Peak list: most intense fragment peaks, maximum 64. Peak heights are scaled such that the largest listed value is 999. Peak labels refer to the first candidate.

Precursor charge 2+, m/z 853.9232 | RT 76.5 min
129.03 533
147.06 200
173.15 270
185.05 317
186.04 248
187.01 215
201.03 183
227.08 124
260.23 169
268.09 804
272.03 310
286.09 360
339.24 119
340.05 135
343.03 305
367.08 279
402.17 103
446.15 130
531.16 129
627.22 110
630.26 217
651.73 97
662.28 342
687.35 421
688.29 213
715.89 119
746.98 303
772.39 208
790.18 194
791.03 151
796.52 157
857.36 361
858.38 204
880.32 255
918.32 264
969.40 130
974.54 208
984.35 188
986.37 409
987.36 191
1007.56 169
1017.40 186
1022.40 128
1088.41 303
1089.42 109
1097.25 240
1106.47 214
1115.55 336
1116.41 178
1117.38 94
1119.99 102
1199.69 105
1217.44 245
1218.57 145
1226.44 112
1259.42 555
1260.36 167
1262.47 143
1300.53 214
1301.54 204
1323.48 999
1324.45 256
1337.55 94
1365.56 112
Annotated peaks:
147.06	y1 +K
446.15	y3 +WL
790.18	y6 +NDD
918.32	y7 +K
1017.40	y8 +V
1088.41	y9 +A
1217.44	y10 +E
746.98	y13^2 +GAF
796.52	y14^2 +V
272.03	b3 +DVG
343.03	b4 +A
129.03	y1-18
1089.42	y9 13C
1218.57	y10 13C
Candidate peptides:
* DVGAFEAVKNDDWLK	99%
Modified residues: none
Chemical formula: C77H115N19O25
Calculated monoisotopic mass: 1705.8312 Da
Explained intensity: 22%
Bonds covered: 11 of 14
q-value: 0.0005
Residues whose order the peaks leave open: N10-D12, W13-L14

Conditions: This one is from Xenopus laevis. Conditions of this sample: material: egg extract; extract: biotinylated H3.3 N-terminal tail peptide pull-down, streptavidin beads. The digesting enzyme was trypsin. MS instrument: Orbitrap Fusion | fragmentation: HCD. Expect fragment mass errors of up to 0.5 m/z.